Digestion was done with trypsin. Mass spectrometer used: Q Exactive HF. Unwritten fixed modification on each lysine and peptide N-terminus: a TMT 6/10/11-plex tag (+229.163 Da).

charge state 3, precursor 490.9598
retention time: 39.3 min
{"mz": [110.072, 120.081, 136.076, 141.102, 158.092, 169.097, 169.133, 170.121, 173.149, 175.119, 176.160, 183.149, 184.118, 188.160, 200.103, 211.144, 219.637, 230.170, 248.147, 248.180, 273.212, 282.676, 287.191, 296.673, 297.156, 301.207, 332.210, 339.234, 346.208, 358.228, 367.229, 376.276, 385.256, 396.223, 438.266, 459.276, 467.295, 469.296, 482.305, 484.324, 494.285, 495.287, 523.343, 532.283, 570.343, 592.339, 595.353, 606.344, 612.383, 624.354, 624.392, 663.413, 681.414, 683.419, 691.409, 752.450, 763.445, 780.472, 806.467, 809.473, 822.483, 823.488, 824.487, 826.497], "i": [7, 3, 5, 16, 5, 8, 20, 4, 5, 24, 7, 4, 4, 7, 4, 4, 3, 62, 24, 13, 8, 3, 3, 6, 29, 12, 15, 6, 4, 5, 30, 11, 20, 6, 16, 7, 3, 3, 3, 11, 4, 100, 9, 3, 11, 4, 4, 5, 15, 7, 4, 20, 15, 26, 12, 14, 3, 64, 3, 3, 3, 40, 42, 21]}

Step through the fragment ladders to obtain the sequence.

For precursor m/z 490.9598 and charge 3+: neutral mass 1469.858 Da.

With water plus a proton (19.018) as the starting point, the y ladder from the C-terminus reads:
y1 175.119: +156.101 = R
y3 385.256: +210.137 = possibly L/I + P
y4 484.324: +99.068 = V
y5 612.383: +128.059 = Q
y6 683.419: +71.036 = A
y7 780.472: +97.053 = P
What is left from the last y ion to MH+: 690.39 = a gap (residues unknown)

b series | from N-terminus | start H+ (1.007):
b1 367.229: +366.222 = H with the terminal +229.16
b2 438.266: +71.037 = A
b3 495.287: +57.021 = G
b4 592.339: +97.052 = P
b5 691.409: +99.070 = V

What the steps support is HAGPVPAQV[210.137]R; they leave the rest open.

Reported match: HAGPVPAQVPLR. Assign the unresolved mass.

- PL: calculated 210.137, observed 210.137
Total: 1469.867 Da calculated, 1469.858 Da from the precursor.

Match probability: 0.99
Ion assignments: 110.072 (H immonium), 141.102 (PA-28 internal), 158.092 (y1-17), 169.097 (PA internal), 175.119 (y1), 183.149 (PL-28 internal), 184.118 (b1(2+)), 200.103 (AQ internal), 211.144 (PL internal), 219.637 (b2(2+)), 230.170 (intact tag), 248.147 (b3(2+)), 296.673 (b4(2+)), 297.156 (PAQ internal), 339.234 (a1), 346.208 (b5(2+)), 367.229 (b1), 385.256 (y3), 396.223 (VPAQ internal), 438.266 (b2), 467.295 (a3), 484.324 (y4), 494.285 (b8(2+)), 495.287 (b3), 592.339 (b4), 595.353 (y5-17), 612.383 (y5), 663.413 (a5), 683.419 (y6), 691.409 (b5), 763.445 (y7-17), 780.472 (y7)